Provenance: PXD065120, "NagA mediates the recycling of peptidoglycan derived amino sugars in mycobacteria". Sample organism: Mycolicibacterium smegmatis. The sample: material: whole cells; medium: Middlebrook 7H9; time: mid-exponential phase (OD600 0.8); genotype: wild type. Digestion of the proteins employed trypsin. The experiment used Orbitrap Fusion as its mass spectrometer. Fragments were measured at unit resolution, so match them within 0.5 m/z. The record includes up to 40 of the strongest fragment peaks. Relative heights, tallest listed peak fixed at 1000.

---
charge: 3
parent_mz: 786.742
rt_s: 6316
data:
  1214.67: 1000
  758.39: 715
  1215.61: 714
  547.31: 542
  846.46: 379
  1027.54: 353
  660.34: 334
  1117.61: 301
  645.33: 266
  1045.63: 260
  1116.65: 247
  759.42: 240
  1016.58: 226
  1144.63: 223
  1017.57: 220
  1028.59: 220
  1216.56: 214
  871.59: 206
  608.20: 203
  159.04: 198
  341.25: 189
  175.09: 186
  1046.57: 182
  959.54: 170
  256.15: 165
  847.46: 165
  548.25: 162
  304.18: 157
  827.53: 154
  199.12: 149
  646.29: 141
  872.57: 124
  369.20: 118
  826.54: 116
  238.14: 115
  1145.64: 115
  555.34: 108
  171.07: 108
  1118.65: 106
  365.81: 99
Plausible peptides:
#1 MRIEDLISSVPTGLWIGGEER (0.99)
Chemical formula: C103H168N28O33S
Monoisotopic mass: 2357.2049 Da
Matched intensity: 74%
Bonds covered: 13 of 20
Protein: Succinate semialdehyde dehydrogenase (MSMEI_5386, I7G7Z8)
Measured neutral mass: 2357.204 Da
Stretches of unproven order: M1-D5, G17-E19
Peak labels: 159.04 (imm(W)), 175.09 (y1), 304.18 (y2), 547.31 (y5), 548.25 (y5 iso1), 608.20 (y11^2+), 645.33 (b5), 646.29 (b5 iso1), 660.34 (y6), 758.39 (b6), 759.42 (b6 iso1), 846.46 (y7), 847.46 (y7 iso1), 871.59 (b7), 872.57 (b7 iso1), 959.54 (y8), 1016.58 (y9), 1045.63 (b9), 1046.57 (b9 iso1), 1117.61 (y10), 1118.65 (y10 iso1), 1144.63 (b10), 1145.64 (b10 iso1), 1214.67 (y11), 1215.61 (y11 iso1)